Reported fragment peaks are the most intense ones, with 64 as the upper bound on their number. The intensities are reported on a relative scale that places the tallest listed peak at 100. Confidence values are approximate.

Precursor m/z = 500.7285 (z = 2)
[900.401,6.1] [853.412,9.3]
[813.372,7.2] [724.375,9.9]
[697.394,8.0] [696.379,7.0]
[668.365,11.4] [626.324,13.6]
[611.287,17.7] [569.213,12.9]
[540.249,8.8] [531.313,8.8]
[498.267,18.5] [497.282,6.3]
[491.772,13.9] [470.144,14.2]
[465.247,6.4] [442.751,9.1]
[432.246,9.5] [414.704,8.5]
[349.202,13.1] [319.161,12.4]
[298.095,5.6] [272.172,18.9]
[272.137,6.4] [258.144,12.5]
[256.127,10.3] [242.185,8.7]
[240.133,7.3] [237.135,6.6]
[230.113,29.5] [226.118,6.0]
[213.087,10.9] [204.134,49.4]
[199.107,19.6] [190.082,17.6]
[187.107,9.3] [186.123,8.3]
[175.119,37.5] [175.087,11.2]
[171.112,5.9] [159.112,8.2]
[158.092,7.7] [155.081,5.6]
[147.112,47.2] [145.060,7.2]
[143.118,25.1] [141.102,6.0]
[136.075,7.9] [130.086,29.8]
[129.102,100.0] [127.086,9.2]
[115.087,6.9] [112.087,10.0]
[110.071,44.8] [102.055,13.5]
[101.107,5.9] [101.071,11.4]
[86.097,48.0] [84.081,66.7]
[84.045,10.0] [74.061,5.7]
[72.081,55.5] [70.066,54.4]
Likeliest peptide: (+57.02)-DC(+57.02)HVIDGK
Chance of being right: 80%
Also possible: D(+57.02)C(+57.02)HVIDGK (5%)
The doubt is over which residue is modified.
Protein: Tubulin polymerization-promoting protein (Tppp, Q7TQD2) | Organism: Mus musculus
Ions assigned for the first candidate: 72.08 [imm V], 84.08 [imm K-NH3], 86.10 [imm L/I], 101.11 [imm K], 110.07 [imm H], 129.10 [y1-H2O], 130.09 [y1-NH3], 145.06 [a1], 147.11 [y1], 186.12 [y2-H2O], 187.11 [y2-NH3], 204.13 [y2], 319.16 [y3], 414.70 [y7^2], 432.25 [y4], 465.25 [int. HVID], 470.14 [b3], 531.31 [y5], 569.21 [b4], 668.37 [y6]

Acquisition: The sample under study is from Mus musculus. Sample conditions: genotype: wild type. The peptides come from proteins digested with trypsin. Instrument: Q Exactive Plus; fragmentation: HCD.